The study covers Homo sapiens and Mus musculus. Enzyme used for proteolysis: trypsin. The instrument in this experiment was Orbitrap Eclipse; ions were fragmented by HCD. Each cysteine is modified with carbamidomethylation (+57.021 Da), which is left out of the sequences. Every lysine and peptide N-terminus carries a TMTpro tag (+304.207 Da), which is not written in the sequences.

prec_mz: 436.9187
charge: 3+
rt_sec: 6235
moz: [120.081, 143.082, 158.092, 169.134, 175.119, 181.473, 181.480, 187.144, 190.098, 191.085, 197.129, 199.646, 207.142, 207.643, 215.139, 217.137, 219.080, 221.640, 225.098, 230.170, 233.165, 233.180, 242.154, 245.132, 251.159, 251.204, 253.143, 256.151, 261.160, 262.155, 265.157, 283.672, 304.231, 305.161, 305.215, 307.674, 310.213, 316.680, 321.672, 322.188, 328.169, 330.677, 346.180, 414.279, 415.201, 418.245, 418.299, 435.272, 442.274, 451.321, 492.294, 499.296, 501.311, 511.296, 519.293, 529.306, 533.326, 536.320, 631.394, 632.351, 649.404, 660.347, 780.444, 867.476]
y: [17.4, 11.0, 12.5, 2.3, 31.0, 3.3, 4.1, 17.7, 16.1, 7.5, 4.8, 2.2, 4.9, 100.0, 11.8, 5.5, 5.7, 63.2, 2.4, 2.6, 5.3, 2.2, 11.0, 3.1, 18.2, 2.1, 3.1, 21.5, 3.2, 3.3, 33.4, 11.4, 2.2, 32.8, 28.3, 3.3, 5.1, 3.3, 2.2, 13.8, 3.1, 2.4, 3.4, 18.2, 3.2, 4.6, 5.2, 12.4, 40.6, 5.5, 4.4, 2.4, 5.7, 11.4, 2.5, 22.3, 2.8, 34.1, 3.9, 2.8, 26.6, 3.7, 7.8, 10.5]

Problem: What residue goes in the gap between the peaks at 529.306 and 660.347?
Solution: A difference of 131.041 is observed; it matches methionine (M), residue mass 131.040.

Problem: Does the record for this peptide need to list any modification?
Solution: Nope.

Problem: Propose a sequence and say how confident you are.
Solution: HSMLTIFR (99%)

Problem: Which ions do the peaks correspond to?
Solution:
221.640,b1^2+
442.274,b1
536.320,y4
265.157,b2^2+
305.161,y2-NH3
175.119,y1
305.215,tag ion
649.404,y5
529.306,b2
256.151,b2-H2O^2+
414.279,a1
187.144,internal LT-CO
120.081,imm F
322.188,y2
158.092,y1-NH3
435.272,y3
215.139,internal LT
511.296,b2-H2O
867.476,y7
780.444,y6
191.085,internal SM-CO
501.311,a2
219.080,internal SM
217.137,internal ML-CO
233.165,internal IF-CO
197.129,internal LT-H2O
418.245,y3-NH3
631.394,y5-H2O
660.347,b3
346.180,internal MLT
261.160,internal IF
245.132,internal ML
328.169,internal MLT-H2O
632.351,a3
519.293,y4-NH3
330.677,b3^2+
321.672,b3-H2O^2+

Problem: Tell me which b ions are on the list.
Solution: b1, b2 and b3.